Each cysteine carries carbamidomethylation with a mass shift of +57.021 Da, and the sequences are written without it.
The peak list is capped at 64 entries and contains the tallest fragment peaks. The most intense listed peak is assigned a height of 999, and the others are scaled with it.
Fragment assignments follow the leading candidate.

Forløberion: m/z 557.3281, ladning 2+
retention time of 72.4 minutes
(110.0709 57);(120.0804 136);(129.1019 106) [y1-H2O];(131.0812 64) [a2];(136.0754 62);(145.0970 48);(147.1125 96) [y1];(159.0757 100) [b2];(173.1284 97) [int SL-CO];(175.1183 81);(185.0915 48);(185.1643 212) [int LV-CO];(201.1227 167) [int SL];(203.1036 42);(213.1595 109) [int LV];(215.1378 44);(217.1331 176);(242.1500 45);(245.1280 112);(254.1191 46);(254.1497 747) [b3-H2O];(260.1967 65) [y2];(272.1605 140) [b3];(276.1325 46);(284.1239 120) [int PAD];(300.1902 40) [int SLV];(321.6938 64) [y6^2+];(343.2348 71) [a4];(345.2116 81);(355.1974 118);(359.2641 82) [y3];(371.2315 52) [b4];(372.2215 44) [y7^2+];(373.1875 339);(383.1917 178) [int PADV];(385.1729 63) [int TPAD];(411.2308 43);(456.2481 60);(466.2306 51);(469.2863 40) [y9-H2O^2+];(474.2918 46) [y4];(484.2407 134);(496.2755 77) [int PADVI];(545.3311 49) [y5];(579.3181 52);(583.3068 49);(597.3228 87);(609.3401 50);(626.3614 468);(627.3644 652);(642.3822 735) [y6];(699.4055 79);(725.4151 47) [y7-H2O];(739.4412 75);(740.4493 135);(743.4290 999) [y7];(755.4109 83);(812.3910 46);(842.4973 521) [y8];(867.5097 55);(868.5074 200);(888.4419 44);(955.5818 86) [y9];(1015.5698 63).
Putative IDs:
  ASLVTPADVIK (prob. 0.99)
Elemental formula: C50H88N12O16 | Calculated monoisotopic mass: 1112.6441 Da | Precursor error: -2.2 ppm | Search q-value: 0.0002 | Neutral mass: 1112.642 Da | Cleavage: one end was not made by the enzyme | Order taken from the database: A1-S2

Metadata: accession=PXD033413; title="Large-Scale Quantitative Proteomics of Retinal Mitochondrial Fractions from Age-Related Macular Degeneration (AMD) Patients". The sample was obtained from Homo sapiens. Sample conditions: material: retinal pigment epithelium, organelle-enriched fraction; clinical group: early AMD (Minnesota Grading System stage 2). enzyme=trypsin. Instrument of acquisition: Orbitrap Fusion Lumos.